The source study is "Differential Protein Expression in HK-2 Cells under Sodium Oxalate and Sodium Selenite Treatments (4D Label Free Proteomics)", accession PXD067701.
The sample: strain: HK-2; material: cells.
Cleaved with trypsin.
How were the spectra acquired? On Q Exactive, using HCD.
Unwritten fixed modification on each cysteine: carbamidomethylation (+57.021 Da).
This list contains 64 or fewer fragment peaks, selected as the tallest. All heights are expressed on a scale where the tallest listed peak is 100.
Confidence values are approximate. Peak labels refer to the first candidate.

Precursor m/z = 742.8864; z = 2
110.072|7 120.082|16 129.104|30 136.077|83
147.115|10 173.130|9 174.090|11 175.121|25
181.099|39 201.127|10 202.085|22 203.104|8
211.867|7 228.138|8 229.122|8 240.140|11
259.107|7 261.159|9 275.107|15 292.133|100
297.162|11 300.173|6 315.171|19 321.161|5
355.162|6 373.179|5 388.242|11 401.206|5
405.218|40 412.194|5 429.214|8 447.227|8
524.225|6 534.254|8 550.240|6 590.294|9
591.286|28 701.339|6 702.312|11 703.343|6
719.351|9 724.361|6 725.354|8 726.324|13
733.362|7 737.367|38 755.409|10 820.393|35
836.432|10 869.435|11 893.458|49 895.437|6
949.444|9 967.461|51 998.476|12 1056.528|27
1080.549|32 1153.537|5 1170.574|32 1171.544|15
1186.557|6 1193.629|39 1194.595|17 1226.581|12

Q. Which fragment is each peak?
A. 147.115 -> y1 +K, 261.159 -> y2 +N, 447.227 -> y4 +GE, 534.254 -> y5 +S, 591.286 -> y6 +G, 719.351 -> y7 +Q, 820.393 -> y8 +T, 967.461 -> y9 +F, 1080.549 -> y10 +L, 1193.629 -> y11 +L, 292.133 -> b2 +YQ, 405.218 -> b3 +L, 129.104 -> y1-18, 373.179 -> y3-17, 429.214 -> y4-18, 701.339 -> y7-18, 702.312 -> y7-17, 949.444 -> y9-18, 275.107 -> b2-17, 202.085 -> internal GSG, 120.082 -> immonium F, 136.077 -> immonium Y

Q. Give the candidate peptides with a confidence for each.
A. YQLLFTQGSGENK
Estimated confidence: 99%

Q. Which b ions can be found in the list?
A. b2 and b3.

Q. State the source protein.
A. Signal peptide peptidase (HM13, Q8TCT9), residues 138 to 150.

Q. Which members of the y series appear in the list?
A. y1, y2, y4, y5, y6, y7, y8, y9, y10 and y11.